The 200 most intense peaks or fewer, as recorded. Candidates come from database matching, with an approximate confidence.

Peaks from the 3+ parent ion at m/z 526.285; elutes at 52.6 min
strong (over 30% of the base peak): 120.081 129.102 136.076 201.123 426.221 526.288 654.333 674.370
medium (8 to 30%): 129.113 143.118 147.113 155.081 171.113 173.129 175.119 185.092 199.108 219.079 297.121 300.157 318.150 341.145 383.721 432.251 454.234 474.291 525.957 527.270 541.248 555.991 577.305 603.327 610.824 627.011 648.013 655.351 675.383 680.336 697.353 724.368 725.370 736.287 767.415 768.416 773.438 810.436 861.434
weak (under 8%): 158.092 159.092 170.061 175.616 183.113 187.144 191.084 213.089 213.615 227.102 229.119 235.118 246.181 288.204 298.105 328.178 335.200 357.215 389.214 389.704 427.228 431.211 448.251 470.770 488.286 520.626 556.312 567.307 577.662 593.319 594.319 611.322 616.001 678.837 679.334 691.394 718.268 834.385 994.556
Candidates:
#1 DLKPENLLLDHNR - 0.99
PTMs: none | Chemical formula: C68H113N21O22 | Calculated monoisotopic mass: 1575.8369 Da | Matched intensity: 31% | Backbone bonds with an ion: 8 of 12 | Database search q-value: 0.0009 | Residues whose order the peaks leave open: D1-L2, P4-N6, H11-N12
Fragment annotation:
- 129.11: immonium R
- 158.09: y1-NH3
- 175.12: y1
- 201.12: a2
- 213.62: y3 2+
- 229.12: b2
- 341.15: internal PEN
- 357.22: b3
- 426.22: y3
- 427.23: y3 M+1
- 454.23: internal PENL
- 526.29: parent 3+
- 541.25: y4
- 610.82: y10 2+
- 611.32: y10 2+ M+1
- 654.33: y5
- 697.35: b6
- 767.42: y6
- 768.42: y6 M+1
- 810.44: b7

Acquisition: The sample was digested using trypsin. MS/MS acquired on Q Exactive HF.